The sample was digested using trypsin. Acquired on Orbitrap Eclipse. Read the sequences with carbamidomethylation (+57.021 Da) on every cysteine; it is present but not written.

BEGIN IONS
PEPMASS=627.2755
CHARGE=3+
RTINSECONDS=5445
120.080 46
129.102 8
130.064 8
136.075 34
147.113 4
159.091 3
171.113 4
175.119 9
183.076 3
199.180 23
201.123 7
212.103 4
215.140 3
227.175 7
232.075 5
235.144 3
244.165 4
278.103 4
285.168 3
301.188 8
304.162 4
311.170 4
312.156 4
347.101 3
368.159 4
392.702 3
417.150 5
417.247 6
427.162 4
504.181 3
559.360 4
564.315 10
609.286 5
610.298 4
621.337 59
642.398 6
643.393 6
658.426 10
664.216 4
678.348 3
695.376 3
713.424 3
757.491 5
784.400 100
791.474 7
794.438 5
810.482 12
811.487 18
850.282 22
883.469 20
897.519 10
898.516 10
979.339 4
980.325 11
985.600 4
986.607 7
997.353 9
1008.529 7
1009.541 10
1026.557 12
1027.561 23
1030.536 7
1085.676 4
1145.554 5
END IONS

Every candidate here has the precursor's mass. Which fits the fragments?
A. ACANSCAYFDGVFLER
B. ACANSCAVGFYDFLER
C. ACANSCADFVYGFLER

Option C. Ion types: b and y; matched: 9 for A, 9 for B and 17 for C.

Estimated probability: 99%
Fragment ions:
m/z 120.080: imm. F
m/z 136.075: imm. Y
m/z 175.119: y1
m/z 232.075: b2
m/z 304.162: y2
m/z 311.170: y5++
m/z 347.101: internal-CAD
m/z 368.159: internal-YGF
m/z 392.702: y6++
m/z 417.150: b4
m/z 417.247: y3
m/z 504.181: b5
m/z 564.315: y4
m/z 621.337: y5
m/z 664.216: b6
m/z 784.400: y6
m/z 850.282: b8
m/z 883.469: y7
m/z 979.339: b9-H2O
m/z 980.325: b9-NH3
m/z 997.353: b9
m/z 1030.536: y8
m/z 1145.554: y9